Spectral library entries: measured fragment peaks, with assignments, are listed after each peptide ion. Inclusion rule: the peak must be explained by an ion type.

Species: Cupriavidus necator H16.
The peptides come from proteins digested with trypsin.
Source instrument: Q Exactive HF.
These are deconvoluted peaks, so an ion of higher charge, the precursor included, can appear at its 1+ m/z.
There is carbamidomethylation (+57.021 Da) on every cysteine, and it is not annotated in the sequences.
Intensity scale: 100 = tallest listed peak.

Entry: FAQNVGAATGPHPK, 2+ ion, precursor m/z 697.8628
101.071 75 Q immonium
110.072 6 H immonium
120.081 100 F immonium
147.113 6 y1+
186.124 8 internal-NV-CO
191.118 35 a2+
200.103 15 internal-AQ
207.125 9 internal-PH-CO
214.119 13 internal-NV
215.113 6 internal-QN-CO
219.113 29 b2+
226.155 7 y2-H2O+
235.120 14 internal-PH
243.109 23 internal-QN
244.165 35 y2+
314.146 11 internal-AQN
342.179 7 internal-QNV
347.172 15 b3+
461.212 15 b4+
478.276 7 y4+
532.287 7 a5+
535.294 20 y5+
560.283 9 b5+
636.345 17 y6+
707.380 13 y7+
778.418 15 y8+
835.445 95 y9+
934.504 25 y10+
1048.545 28 y11+
Confidence: 0.99

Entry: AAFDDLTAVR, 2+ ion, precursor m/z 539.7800
115.087 23 a2+
120.081 100 F immonium
143.082 12 b2+
175.120 11 y1+
187.144 3 internal-LT-CO
215.139 3 internal-LT
235.108 5 internal-FD-CO
263.102 4 internal-FD
328.196 2 y3-NH3+
345.224 5 y3+
378.130 6 internal-FDD
446.275 12 y4+
559.355 11 y5+
674.381 14 y6+
789.412 21 y7+
936.472 11 y8+
Confidence: 0.99

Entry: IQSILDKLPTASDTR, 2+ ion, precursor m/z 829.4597
101.071 8 Q immonium
158.093 6 y1-NH3+
173.129 10 internal-SI-CO
175.120 18 y1+
201.123 13 internal-SI
211.144 6 internal-LP
216.098 7 internal-QS
225.124 13 b2-NH3+
242.149 49 b2+
244.129 8 internal-DK
276.167 100 y2+
311.171 39 b3-H2O+
329.181 34 b3+
357.214 6 internal-LDK
414.271 5 a4+
424.255 14 b4-H2O+
442.267 7 b4+
747.365 84 y7+
798.478 8 b7+
860.444 19 y8+
911.561 10 b8+
988.546 20 y9+
1103.571 29 y10+
1216.651 34 y11+
1416.766 24 y13+
Confidence: 0.99